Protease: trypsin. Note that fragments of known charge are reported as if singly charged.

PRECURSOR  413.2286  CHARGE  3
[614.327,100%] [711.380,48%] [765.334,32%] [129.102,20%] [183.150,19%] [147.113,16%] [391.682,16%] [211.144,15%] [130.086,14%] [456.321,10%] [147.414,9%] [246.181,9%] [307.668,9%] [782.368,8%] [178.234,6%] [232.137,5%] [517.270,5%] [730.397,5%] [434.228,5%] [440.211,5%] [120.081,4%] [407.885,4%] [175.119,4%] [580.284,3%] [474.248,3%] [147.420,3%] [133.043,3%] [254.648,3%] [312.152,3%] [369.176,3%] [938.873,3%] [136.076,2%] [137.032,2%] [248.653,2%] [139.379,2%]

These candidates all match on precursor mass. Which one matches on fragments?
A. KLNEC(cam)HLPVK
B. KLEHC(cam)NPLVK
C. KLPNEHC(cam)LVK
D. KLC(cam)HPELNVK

KLEHC(cam)NPLVK, candidate B. Looking at matched b and y ions, we get 5 for A, 9 for B, 3 for C and 2 for D.

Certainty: 99%
Peak labels:
| m/z | ion |
|---|---|
| 129.102 | y1-H2O |
| 130.086 | y1-NH3 |
| 133.043 | imm C(cam) |
| 147.113 | y1 |
| 246.181 | y2 |
| 254.648 | b4^2 |
| 391.682 | b6^2 |
| 434.228 | y7^2 |
| 440.211 | b7^2 |
| 456.321 | y4 |
| 730.397 | y6 |
| 765.334 | b6-NH3 |
| 782.368 | b6 |